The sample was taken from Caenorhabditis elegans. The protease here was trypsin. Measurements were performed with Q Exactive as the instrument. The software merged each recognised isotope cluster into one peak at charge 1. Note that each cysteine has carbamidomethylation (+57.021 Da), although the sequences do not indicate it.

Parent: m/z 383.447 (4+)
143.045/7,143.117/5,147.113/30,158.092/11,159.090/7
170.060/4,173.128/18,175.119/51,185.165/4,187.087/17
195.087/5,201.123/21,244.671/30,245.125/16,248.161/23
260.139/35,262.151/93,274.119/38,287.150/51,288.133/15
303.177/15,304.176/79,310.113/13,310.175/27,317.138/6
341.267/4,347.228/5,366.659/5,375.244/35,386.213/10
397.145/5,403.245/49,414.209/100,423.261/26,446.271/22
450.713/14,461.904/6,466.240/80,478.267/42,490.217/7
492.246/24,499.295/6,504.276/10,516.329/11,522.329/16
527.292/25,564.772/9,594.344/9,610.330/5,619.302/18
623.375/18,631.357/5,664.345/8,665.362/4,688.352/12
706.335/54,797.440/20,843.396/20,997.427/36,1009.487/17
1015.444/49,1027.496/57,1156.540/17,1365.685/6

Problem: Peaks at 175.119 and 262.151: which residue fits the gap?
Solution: Gap: 87.032 | Match: serine (S) | Residue mass: 87.032

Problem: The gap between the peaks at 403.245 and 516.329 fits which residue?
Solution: The gap amounts to 113.084; the matching residue is leucine or isoleucine (L/I) at residue mass 113.084.

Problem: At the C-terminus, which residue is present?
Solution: Arginine, symbol R.

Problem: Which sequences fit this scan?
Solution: FRVLN[Deamidated]GHSDEISR (0.99)

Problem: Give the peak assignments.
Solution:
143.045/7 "n/a",143.117/5 "n/a",147.113/30 "n/a",158.092/11 "y1-NH3",159.090/7 "n/a"
170.060/4 "n/a",173.128/18 "IS-CO internal",175.119/51 "y1",185.165/4 "n/a",187.087/17 "n/a"
195.087/5 "GH internal",201.123/21 "IS internal",244.671/30 "n/a",245.125/16 "y2-NH3",248.161/23 "n/a"
260.139/35 "n/a",262.151/93 "y2",274.119/38 "n/a",287.150/51 "b2-NH3",288.133/15 "n/a"
303.177/15 "n/a",304.176/79 "b2",310.113/13 "N[Deamidated]GH internal",310.175/27 "n/a",317.138/6 "n/a"
341.267/4 "n/a",347.228/5 "n/a",366.659/5 "n/a",375.244/35 "n/a",386.213/10 "n/a"
397.145/5 "N[Deamidated]GHS internal",403.245/49 "b3",414.209/100 "n/a",423.261/26 "n/a",446.271/22 "n/a"
450.713/14 "y8^2",461.904/6 "y12^3",466.240/80 "n/a",478.267/42 "n/a",490.217/7 "n/a"
492.246/24 "n/a",499.295/6 "n/a",504.276/10 "y4",516.329/11 "b4",522.329/16 "n/a"
527.292/25 "n/a",564.772/9 "y10^2",594.344/9 "n/a",610.330/5 "n/a",619.302/18 "y5"
623.375/18 "n/a",631.357/5 "b5",664.345/8 "n/a",665.362/4 "n/a",688.352/12 "n/a"
706.335/54 "y6",797.440/20 "n/a",843.396/20 "y7",997.427/36 "y9-H2O",1009.487/17 "b9-H2O"
1015.444/49 "y9",1027.496/57 "b9",1156.540/17 "b10",1365.685/6 "y12-H2O"

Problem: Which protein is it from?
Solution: Pre-rRNA-processing protein pro-1 (pro-1, Q22006), residues 282 to 294.

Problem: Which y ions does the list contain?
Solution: y1, y2, y4, y5, y6, y7, y8, y9, y10 and y12.